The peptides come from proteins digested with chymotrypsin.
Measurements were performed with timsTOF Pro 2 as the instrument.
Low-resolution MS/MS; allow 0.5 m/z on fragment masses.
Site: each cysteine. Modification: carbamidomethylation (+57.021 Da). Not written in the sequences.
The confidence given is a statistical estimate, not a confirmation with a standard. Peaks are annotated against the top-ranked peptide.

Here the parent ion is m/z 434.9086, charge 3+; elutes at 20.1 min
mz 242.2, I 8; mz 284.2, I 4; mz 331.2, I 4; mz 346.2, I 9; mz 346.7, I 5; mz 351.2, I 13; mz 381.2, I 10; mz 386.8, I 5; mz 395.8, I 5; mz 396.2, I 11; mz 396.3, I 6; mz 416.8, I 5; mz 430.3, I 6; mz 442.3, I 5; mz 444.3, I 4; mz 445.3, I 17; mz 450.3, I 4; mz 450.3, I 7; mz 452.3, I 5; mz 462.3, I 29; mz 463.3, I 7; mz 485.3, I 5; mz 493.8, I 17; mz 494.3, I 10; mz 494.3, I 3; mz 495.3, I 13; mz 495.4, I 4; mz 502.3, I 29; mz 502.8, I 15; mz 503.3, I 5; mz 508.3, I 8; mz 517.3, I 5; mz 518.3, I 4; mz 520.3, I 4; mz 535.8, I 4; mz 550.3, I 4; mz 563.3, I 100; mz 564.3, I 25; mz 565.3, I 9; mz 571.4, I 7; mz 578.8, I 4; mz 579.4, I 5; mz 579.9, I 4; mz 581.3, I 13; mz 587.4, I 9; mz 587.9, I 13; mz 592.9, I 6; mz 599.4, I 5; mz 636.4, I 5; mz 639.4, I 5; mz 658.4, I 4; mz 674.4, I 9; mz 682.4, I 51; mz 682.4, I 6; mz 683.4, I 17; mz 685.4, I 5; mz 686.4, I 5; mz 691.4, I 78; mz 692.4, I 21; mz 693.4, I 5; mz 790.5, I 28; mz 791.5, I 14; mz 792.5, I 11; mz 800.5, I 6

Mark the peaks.
346.2 y6++ | 395.8 y7++ | 445.3 y8++ or y4-NH3+ | 462.3 y4+ | 463.3 y4+ M+1 | 495.3 b5-H2O+ | 502.3 y9++ | 563.3 y5+ | 564.3 y5+ M+1 | 587.4 y11++ | 691.4 y6+ | 692.4 y6+ M+1 | 790.5 y7+ | 791.5 y7+ M+1

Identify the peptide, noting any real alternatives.
- EGLNVVKTGRVM, 99%

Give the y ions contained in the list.
y4, y5, y6, y7, y9 and y11.

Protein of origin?
Putative nucleoside diphosphate kinase (NME2P1, O60361), residues 64 to 75 (shared; other genes: 2).

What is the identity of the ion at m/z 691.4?
Ion y6+ is the peak at m/z 691.4: the last 6 residues (KTGRVM), charge 1+.